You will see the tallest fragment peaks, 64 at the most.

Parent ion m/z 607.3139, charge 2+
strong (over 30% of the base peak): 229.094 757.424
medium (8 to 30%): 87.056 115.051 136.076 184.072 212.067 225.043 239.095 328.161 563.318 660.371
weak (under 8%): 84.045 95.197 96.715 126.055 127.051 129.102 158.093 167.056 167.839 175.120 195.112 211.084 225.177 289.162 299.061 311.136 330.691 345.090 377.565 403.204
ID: NNVEPPPPPSR(+10.01), secure
Modifications: a heavy SILAC label on R11 | Theoretical neutral mass: 1212.6127 Da | Precursor mass error: +0.5 ppm | Explained intensity: 66% | Bonds covered: 5 of 10 | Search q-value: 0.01 | Neutral mass: 1212.613 Da
Fragment matches:
757.424	y(7)
229.094	b(2)
328.161	b(3)
563.318	y(5)
87.056	a(1)
212.067	b(2)-NH3
660.371	y(6)
330.691	y(6)²⁺
84.045	imm E-H2O
311.136	b(3)-NH3
195.112	int. PP
211.084	b(2)-H2O

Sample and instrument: Proteolysis: trypsin. Measurements were performed with Q Exactive Plus as the instrument. Charge deconvolution was applied to those fragments whose charge was readable.